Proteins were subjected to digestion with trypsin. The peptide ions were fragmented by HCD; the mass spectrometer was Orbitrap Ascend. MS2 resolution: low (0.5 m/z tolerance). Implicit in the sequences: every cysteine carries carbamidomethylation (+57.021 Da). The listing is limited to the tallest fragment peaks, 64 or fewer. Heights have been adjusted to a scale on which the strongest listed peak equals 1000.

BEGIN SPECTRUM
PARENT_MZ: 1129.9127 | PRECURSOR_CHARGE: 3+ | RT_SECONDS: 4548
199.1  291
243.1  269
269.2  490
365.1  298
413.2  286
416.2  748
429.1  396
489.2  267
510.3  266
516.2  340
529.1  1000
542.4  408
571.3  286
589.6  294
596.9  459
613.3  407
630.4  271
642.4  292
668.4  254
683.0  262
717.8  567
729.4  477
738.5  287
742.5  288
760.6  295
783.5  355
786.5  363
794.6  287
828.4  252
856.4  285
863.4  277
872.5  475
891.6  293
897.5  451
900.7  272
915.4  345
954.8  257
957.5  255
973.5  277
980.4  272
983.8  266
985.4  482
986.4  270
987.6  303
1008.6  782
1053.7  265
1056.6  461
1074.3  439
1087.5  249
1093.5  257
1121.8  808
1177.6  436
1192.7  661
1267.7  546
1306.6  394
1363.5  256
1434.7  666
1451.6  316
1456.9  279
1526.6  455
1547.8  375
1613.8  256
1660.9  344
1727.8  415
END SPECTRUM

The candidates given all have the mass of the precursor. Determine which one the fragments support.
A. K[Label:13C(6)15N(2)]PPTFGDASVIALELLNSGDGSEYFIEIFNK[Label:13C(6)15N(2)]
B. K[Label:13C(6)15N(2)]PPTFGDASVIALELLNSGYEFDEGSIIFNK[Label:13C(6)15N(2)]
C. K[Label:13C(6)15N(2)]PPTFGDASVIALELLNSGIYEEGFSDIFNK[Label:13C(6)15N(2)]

Candidate B: K[Label:13C(6)15N(2)]PPTFGDASVIALELLNSGYEFDEGSIIFNK[Label:13C(6)15N(2)]. Matches (b and y ions) = 14 for A, 23 for B and 14 for C.

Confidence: 99%
Annotation:
mz,ion
1008.6,b(10)
416.2,y(3)
1434.7,b(14)
1192.7,b(12)
717.8,b(14)^2
269.2,y(2)
729.4,y(6)
596.9,b(12)^2
1526.6,y(13)
1177.6,y(10)
1727.8,y(15)
1306.6,y(11)
1547.8,b(15)
786.5,y(7)
915.4,y(8)
1660.9,b(16)
365.1,y(6)^2
589.6,y(10)^2
642.4,y(5)
1613.8,y(14)